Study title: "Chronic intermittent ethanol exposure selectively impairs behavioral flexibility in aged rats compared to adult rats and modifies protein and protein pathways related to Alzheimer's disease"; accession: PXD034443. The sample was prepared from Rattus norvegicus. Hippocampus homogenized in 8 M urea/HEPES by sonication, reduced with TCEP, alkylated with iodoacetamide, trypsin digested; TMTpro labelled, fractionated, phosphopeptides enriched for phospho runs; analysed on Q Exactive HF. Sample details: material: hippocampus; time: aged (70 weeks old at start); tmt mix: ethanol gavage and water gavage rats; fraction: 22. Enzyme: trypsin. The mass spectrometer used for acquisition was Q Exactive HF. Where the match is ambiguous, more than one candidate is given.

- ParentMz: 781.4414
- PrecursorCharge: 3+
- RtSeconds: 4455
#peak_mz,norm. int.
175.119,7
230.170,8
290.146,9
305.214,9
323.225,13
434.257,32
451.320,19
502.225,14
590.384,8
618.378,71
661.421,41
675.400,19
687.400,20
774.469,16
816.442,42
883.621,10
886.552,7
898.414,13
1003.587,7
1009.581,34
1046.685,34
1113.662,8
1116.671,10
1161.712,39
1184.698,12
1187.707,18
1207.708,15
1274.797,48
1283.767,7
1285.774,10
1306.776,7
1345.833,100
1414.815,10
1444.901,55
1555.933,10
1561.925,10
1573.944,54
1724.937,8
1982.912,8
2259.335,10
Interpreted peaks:
tag ion 305.21
b1 434.26
y1 451.32
a3 590.38
b3 618.38
y2 883.62
b5 898.41
y3 1046.69
y4 1161.71
y5 1274.80
y6 1345.83
y7 1444.90
y8-H2O 1555.93
y8 1573.94
y9 1724.94
Candidates, best first:
* (+304.21)-EAIC(+47.98)EVALDYK(+304.21)K(+304.21) (90%)
Mods: a TMTpro tag on the N-terminus, trioxidation on C4, a TMTpro tag on K11 and a TMTpro tag on K12; Formula: C85[13C]21H175N17[15N]6O32S; Precursor error: +0.1 ppm; Intensity explained: 58%; From protein: Spectrin beta chain (Sptbn1, A6JQC5); Location: 2258-2269; Order taken from the database: A2-I3